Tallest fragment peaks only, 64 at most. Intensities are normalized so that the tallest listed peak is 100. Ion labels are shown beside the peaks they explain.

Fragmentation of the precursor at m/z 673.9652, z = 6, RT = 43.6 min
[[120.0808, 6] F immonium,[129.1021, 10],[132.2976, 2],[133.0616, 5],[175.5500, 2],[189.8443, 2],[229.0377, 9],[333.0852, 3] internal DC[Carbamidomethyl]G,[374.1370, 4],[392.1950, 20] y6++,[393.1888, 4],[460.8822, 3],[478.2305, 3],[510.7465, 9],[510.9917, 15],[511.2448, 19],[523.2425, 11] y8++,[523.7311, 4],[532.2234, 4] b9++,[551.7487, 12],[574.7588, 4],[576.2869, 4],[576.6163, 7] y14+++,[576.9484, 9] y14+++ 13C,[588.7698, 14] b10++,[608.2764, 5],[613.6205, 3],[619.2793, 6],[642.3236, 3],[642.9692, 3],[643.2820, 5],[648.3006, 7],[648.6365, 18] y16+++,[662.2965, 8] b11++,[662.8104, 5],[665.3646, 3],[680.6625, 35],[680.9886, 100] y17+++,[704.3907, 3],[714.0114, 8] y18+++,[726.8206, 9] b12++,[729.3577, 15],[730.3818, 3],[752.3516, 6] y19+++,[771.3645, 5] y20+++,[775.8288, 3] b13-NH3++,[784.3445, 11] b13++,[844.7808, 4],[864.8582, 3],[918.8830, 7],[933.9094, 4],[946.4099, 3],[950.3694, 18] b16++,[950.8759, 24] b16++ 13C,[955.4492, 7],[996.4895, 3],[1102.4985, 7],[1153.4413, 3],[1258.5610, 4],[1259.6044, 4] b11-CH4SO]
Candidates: {"KDSAQRDDM[Oxidation]IFEDC[Carbamidomethyl]GDVPSEPKERGDFN[Deamidated]HERGER": "85%"}
Precursor error: -0.7 ppm
Backbone bonds with an ion: 13 of 33
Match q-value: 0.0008
Protein: Sodium/potassium-transporting ATPase subunit beta-1 (ATP1B1, P05026)
Protein's organism: Homo sapiens
Observed mass: 4037.748 Da
Order taken from the database: K1-M9, S19-E20, P21-D26, F27-N28, H29-R34

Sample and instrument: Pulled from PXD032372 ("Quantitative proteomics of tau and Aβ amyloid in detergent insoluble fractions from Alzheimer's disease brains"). organism=Homo sapiens. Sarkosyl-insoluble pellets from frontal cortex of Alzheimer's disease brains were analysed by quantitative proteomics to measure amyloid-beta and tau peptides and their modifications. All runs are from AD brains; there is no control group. Conditions of this sample: material: frontal cortex; clinical group: Alzheimer's disease. The digestion used Lys-N. Instrument = Orbitrap Eclipse; fragmentation = HCD.